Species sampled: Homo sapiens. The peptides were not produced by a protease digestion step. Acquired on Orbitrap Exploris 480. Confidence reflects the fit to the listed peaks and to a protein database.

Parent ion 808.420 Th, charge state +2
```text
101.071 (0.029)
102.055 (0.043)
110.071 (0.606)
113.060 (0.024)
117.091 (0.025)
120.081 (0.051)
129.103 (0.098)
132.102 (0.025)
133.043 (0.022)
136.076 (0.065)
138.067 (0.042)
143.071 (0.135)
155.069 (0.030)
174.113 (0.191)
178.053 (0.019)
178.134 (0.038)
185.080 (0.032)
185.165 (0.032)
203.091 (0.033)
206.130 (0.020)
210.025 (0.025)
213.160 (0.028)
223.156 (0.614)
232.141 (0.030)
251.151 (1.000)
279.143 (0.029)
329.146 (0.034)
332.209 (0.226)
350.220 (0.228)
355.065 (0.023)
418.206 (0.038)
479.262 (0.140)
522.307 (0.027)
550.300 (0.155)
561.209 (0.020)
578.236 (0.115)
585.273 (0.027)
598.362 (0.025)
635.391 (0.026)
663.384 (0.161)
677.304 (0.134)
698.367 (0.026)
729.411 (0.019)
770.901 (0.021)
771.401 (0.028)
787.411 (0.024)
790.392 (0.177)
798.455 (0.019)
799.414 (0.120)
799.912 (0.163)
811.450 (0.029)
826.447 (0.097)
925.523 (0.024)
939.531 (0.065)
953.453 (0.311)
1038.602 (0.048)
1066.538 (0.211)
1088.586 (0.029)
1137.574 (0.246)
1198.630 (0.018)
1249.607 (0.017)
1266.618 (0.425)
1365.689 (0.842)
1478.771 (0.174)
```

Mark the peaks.
232.141: y2
418.206: y4
578.236: y5
677.304: y6
790.392: y7
953.453: y8
1066.538: y9
1137.574: y10
1266.618: y11
1365.689: y12
1478.771: y13
251.151: b2
350.220: b3
479.262: b4
550.300: b5
663.384: b6
826.447: b7
939.531: b8
1038.602: b9
1198.630: b10
770.901: b13++
561.209: y5-NH3
332.209: b3-H2O
223.156: a2
522.307: a5
635.391: a6
798.455: a7
799.414: precursor-H2O++
799.912: precursor-NH3++
185.165: internal LV-CO
213.160: internal LV
102.055: immonium E
110.071: immonium H
133.043: immonium C(cam)
136.076: immonium Y
771.401: b13++ isotope

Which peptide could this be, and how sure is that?
HLVEALYLVC[+57.0215]GERG
Estimated probability: 0.99

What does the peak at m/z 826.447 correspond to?
m/z 826.447 = b7; the first 7 residues (HLVEALY), charge 1+.

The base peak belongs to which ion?
m/z 251.151 is labelled b2, which refers to the first 2 residues (HL), charge 1+.